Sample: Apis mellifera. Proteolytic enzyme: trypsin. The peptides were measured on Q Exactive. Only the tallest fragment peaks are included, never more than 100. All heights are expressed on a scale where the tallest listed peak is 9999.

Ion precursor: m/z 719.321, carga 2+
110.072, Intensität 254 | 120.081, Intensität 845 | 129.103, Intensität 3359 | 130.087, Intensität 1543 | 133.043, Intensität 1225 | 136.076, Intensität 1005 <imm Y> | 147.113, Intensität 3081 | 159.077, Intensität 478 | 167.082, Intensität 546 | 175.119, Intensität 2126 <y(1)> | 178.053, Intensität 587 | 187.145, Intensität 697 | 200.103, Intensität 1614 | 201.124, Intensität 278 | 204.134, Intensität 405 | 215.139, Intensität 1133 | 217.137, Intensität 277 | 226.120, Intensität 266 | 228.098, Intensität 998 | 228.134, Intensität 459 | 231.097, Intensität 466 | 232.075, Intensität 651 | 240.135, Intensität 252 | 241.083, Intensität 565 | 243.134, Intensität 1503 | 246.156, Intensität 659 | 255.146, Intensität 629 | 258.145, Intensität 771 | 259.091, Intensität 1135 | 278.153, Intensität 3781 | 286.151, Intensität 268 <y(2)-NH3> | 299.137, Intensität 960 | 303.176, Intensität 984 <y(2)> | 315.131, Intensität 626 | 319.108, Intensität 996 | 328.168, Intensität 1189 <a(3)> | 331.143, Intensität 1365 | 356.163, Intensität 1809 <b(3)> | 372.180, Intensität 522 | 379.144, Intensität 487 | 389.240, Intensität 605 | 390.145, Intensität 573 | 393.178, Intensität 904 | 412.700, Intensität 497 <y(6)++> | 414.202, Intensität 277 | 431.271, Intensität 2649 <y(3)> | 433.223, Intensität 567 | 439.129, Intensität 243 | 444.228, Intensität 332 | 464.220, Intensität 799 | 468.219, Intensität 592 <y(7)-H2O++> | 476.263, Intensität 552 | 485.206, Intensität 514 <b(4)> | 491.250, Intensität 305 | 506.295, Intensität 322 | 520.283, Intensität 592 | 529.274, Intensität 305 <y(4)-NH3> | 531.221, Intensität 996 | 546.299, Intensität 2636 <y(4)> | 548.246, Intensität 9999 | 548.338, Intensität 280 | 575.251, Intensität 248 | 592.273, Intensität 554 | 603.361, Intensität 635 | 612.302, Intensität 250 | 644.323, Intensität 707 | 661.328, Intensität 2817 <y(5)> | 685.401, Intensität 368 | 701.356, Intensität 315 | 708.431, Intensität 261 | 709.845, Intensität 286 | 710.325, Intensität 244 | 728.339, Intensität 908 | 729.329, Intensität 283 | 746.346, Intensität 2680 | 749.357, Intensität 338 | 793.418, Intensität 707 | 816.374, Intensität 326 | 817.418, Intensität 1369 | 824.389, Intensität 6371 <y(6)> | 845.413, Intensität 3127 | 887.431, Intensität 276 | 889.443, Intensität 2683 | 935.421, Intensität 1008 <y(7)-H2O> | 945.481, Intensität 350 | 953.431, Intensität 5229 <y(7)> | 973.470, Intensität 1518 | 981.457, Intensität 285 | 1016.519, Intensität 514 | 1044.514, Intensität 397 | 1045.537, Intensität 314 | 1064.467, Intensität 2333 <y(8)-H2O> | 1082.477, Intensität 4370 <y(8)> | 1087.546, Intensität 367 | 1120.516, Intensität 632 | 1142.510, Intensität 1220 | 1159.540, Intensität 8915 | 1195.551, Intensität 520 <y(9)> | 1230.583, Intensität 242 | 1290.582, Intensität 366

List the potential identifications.
* [-17.0265]-QMIEEYDDKQR: 0.99

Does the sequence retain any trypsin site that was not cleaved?
1, namely after K9.

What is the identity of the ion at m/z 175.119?
The signal at m/z 175.119 is annotated y(1): the last residue (R), charge 1+.

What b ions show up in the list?
b3 and b4.